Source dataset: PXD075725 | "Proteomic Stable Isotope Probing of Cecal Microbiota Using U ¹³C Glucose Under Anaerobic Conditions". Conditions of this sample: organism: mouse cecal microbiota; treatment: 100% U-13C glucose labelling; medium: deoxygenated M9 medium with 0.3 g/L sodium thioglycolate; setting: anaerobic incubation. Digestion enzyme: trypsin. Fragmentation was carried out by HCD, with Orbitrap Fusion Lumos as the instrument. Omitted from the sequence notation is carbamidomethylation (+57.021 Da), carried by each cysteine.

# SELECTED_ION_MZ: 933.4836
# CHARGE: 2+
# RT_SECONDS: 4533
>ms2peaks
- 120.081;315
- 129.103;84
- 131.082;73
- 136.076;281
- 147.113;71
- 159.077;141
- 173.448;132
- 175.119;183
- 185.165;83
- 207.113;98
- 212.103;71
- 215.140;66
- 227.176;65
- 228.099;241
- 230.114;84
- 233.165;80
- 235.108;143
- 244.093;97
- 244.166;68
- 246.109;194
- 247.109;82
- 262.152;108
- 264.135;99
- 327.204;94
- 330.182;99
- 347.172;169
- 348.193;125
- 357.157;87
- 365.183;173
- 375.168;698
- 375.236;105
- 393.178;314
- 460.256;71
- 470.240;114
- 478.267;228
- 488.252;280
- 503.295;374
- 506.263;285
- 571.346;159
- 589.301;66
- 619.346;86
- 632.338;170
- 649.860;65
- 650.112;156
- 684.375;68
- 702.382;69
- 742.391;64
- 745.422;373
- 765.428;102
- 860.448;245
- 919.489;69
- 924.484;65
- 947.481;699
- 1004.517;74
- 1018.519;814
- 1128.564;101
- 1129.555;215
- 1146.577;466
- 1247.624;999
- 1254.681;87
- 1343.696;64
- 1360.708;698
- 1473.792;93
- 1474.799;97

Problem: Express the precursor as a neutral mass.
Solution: By the relation M = (m/z − 1.00728) × 2, M is 1864.953 Da.

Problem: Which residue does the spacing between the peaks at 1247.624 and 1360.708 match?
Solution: Peak-to-peak difference 113.084; matches leucine or isoleucine (L/I), residue mass 113.084.

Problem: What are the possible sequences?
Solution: SASFILTQASDLEGALSR [secure, 99%]

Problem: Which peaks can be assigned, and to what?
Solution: y_12 1247.624, y_10 1018.519, y_9 947.481, b_4-H2O 375.168, y_13 1360.708, y_11 1146.577, y_5 503.295, y_7 745.422, immonium F 120.081, b_4 393.178, b_5 506.263, b_5-H2O 488.252, y_8 860.448, b_3-H2O 228.099, a_5 478.267, y_11-NH3 1129.555, b_3 246.109, y_1 175.119, a_4 365.183, y_6 632.338, internal SF 235.108, b_2 159.077, internal SFI 348.193, y_2 262.152, y_3 375.236, y_11-H2O 1128.564, internal SFI-H2O 330.182, internal SF-CO 207.113, y_14 isotope 1474.799, y_14 1473.792, b_6 619.346, internal TQ 230.114, a_2 131.082, internal TQ-H2O 212.103, b_9 919.489, b_7-H2O 702.382, internal LT 215.140, internal IL 227.176, parent-H2O++ 924.484

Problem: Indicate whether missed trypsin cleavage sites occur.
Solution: No, none.

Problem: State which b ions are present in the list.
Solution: b2, b3, b4, b5, b6 and b9.

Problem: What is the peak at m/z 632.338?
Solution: The annotation at m/z 632.338 is y_6, which stands for the last 6 residues (EGALSR), charge 1+.